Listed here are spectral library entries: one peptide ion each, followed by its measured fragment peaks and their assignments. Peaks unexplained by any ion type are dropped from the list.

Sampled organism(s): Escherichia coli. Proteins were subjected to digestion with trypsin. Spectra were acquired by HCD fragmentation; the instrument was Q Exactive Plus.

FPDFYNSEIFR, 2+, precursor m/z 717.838
[
102.055 [2] <imm E>
120.081 [81] <imm F>
136.076 [16] <imm Y>
175.119 [28] <y1>
185.092 [15] <internal-PD-CO>
213.087 [76] <internal-PD>
217.133 [45] <a2>
235.107 [11] <internal-DF-CO>
245.128 [23] <b2>
263.104 [5] <internal-DF>
283.145 [4] <internal-FY-CO>
305.161 [5] <y2-NH3>
311.140 [4] <internal-FY>
322.187 [18] <y2>
332.161 [5] <a3>
342.144 [9] <b3-H2O>
360.155 [76] <b3>
435.271 [15] <y3>
479.229 [26] <a4>
507.223 [12] <b4>
523.218 [10] <internal-PDFY>
564.316 [14] <y4>
635.294 [7] <y10-H2O++>
637.261 [5] <internal-PDFYN>
642.290 [9] <a5>
644.303 [100] <y10++>
651.347 [39] <y5>
670.281 [4] <b5>
708.830 [5] <prec-H2O++>
709.324 [6] <prec-NH3++>
724.294 [2] <internal-PDFYNS>
748.356 [7] <y6-NH3>
765.388 [76] <y6>
911.422 [2] <y7-NH3>
928.451 [98] <y7>
1058.485 [2] <y8-NH3>
1075.520 [66] <y8>
1173.517 [5] <y9-NH3>
1190.546 [99] <y9>
1287.598 [16] <y10>
]
Confidence: 0.99

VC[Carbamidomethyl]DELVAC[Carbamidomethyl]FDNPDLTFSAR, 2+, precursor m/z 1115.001
[
175.118 [7] <y1>
232.112 [3] <a2>
260.106 [17] <b2>
276.066 [4] <internal-C[Carbamidomethyl]D>
333.189 [5] <y3>
342.203 [4] <internal-ELV>
358.163 [7] <internal-DEL>
375.133 [13] <b3>
405.108 [18] <internal-C[Carbamidomethyl]DE>
480.254 [13] <y4>
504.175 [22] <b4>
518.190 [26] <internal-C[Carbamidomethyl]DEL>
581.304 [23] <y5>
589.262 [7] <a5>
599.250 [6] <b5-H2O>
617.261 [27] <b5>
694.390 [18] <y6>
716.325 [6] <b6>
809.420 [7] <y7>
906.465 [41] <y8>
1020.513 [25] <y9>
1135.542 [20] <y10>
1282.595 [28] <y11>
1442.640 [53] <y12>
1513.671 [100] <y13>
1612.745 [40] <y14>
1725.816 [6] <y15>
]
Confidence: 0.99

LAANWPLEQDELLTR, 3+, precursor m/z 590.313
[
143.081 [17] <internal-AA>
157.134 [42] <a2>
159.091 [35] <imm W>
175.119 [55] <y1>
183.149 [47] <internal-PL-CO>
185.129 [42] <b2>
186.087 [9] <internal-AN>
197.129 [9] <internal-LT-H2O>
211.144 [36] <internal-PL>
215.139 [31] <internal-LT>
243.134 [26] <internal-LE>
244.093 [18] <internal-QD>
245.076 [11] <internal-DE>
257.124 [21] <internal-AAN>
259.140 [9] <y2-NH3>
276.166 [59] <y2>
340.187 [37] <internal-PLE>
370.208 [24] <b4>
389.251 [91] <y3>
428.730 [19] <y7-H2O++>
443.206 [9] <internal-AANW>
468.241 [20] <internal-PLEQ>
502.336 [98] <y4>
528.293 [36] <a5>
539.260 [38] <b5-NH3>
556.285 [57] <b5>
583.273 [22] <internal-PLEQD>
607.326 [40] <y10++>
631.377 [89] <y5>
653.339 [9] <b6>
746.404 [100] <y6>
749.392 [10] <b7-NH3>
766.422 [16] <b7>
857.431 [33] <y7-NH3>
874.463 [83] <y7>
985.502 [20] <y8-H2O>
986.487 [9] <y8-NH3>
1003.505 [76] <y8>
1116.582 [22] <y9>
1213.637 [19] <y10>
]
Confidence: 0.99

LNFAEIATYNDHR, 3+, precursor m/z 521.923
[
110.072 [19] <imm H>
120.081 [58] <imm F>
136.076 [42] <imm Y>
157.133 [22] <internal-IA-CO>
173.091 [12] <internal-AT>
175.118 [31] <y1>
185.128 [11] <internal-IA>
191.117 [24] <internal-FA-CO>
200.139 [17] <a2>
201.087 [22] <internal-AE>
211.107 [44] <b2-NH3>
215.139 [46] <internal-EI-CO>
219.112 [40] <internal-FA>
228.134 [89] <b2>
243.134 [15] <internal-EI>
262.118 [19] <y4-H2O++>
312.177 [100] <y2>
314.170 [15] <internal-AEI>
333.156 [14] <internal-NFA>
348.155 [41] <internal-FAE>
352.658 [8] <y5++>
358.176 [8] <b3-NH3>
375.202 [11] <b3>
403.185 [9] <y6++>
438.700 [17] <y7++>
462.199 [11] <internal-NFAE>
495.243 [19] <y8++>
541.246 [30] <y4>
550.762 [10] <y9-H2O++>
595.284 [13] <y10++>
704.310 [40] <y5>
805.357 [72] <y6>
858.382 [10] <y7-H2O>
859.374 [11] <y7-NH3>
876.395 [95] <y7>
989.475 [35] <y8>
1118.514 [17] <y9>
1189.563 [9] <y10>
]
Confidence: 0.99

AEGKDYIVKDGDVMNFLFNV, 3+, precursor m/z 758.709
[
173.092 [24] <a2>
186.123 [35] <internal-GK>
201.088 [7] <b2>
214.118 [7] <y2-H2O>
215.103 [57] <y2-NH3>
232.129 [100] <y2>
233.164 [26] <internal-FL-CO>
234.123 [21] <internal-NF-CO>
246.091 [10] <internal-MN>
261.160 [19] <internal-FL>
262.118 [64] <internal-NF>
362.171 [10] <y3-NH3>
375.200 [18] <internal-NFL>
379.198 [28] <y3>
387.151 [6] <internal-DGDV>
393.162 [8] <internal-MNF>
501.230 [12] <b5>
664.291 [21] <b6>
695.847 [9] <b13++>
760.339 [12] <b7-NH3>
761.355 [10] <b14++>
777.368 [47] <b7>
818.389 [73] <b15++>
876.445 [78] <b8>
883.408 [9] <b16-NH3++>
891.921 [41] <b16++>
948.467 [27] <b17++>
1119.560 [10] <b10>
]
Confidence: 0.99

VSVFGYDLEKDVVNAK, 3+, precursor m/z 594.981
[
129.103 [18] <y1-H2O>
130.086 [9] <y1-NH3>
136.076 [19] <imm Y>
147.113 [14] <y1>
159.113 [53] <a2>
169.097 [9] <b2-H2O>
187.108 [49] <b2>
201.122 [3] <y2-NH3>
218.151 [16] <y2>
219.149 [24] <internal-VF-CO>
247.144 [10] <internal-VF>
268.165 [34] <b3-H2O>
286.174 [3] <b3>
304.166 [3] <internal-VFG>
315.165 [4] <y3-NH3>
332.193 [19] <y3>
334.175 [3] <internal-SVF>
336.119 [13] <internal-GYD>
368.163 [3] <internal-FGY>
431.260 [9] <y4>
449.203 [3] <internal-GYDL>
483.189 [11] <internal-FGYD>
508.297 [3] <y9++>
530.331 [12] <y5>
565.805 [4] <y10++>
645.357 [19] <y6>
647.339 [10] <y11++>
675.848 [67] <y12++>
749.382 [100] <y13++>
773.457 [20] <y7>
798.916 [31] <y14++>
842.432 [46] <y15++>
902.493 [19] <y8>
1015.566 [3] <y9>
1130.604 [15] <y10>
1293.674 [3] <y11>
1350.680 [10] <y12>
]
Confidence: 0.99